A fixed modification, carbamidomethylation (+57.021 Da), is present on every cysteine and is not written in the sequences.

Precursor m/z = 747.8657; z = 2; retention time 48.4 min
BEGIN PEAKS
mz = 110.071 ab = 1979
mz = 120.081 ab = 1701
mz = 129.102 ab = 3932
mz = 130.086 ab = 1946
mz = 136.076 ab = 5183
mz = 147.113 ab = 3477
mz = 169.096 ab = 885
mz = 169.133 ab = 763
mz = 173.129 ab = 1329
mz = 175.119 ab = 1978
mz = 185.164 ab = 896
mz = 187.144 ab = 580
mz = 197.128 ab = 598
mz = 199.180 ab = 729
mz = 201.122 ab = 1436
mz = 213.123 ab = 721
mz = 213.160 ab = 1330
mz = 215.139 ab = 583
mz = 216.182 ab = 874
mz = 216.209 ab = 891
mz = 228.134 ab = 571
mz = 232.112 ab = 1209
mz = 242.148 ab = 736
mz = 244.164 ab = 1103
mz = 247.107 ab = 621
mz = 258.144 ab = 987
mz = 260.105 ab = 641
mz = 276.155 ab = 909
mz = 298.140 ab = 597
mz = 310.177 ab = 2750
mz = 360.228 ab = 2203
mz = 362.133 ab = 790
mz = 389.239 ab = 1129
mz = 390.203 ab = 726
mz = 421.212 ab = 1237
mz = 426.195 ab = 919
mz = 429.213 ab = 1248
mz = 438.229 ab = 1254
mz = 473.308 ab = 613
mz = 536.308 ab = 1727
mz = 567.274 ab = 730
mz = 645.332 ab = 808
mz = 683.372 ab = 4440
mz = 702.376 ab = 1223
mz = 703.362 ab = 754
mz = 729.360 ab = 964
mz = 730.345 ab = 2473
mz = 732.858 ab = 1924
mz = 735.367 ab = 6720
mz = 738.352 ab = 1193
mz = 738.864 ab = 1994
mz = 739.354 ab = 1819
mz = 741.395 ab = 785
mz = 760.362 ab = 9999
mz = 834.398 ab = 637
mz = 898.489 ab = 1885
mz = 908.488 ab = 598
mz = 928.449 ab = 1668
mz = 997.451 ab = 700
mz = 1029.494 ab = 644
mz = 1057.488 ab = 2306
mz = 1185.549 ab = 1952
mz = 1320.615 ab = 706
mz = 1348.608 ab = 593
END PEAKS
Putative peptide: [Delta:H(2)C(2)]-SREVFDPAEQYK
Confidence in the match: about even, 60%
Precursor neutral mass: 1493.717 Da
Fragment ions:
120.08 imm(F)
129.10 y1-H2O
130.09 y1-NH3
136.08 imm(Y)
147.11 y1
169.10 internal PA
298.14 internal PAE
310.18 y2
421.21 y3-NH3
426.20 internal PAEQ
429.21 b7++
438.23 y3
567.27 y4
645.33 b5
735.37 y6
738.86 precursor-H2O++
739.35 precursor-NH3++
760.36 b6
928.45 b8
997.45 y8
1029.49 a9
1057.49 b9
1185.55 b10
1320.62 a11
1348.61 b11

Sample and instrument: The sample was obtained from Mus musculus. Sample conditions: strain: C57BL/6; material: jejunum enterocytes. Protein digestion was performed with trypsin. The fragmentation method was HCD.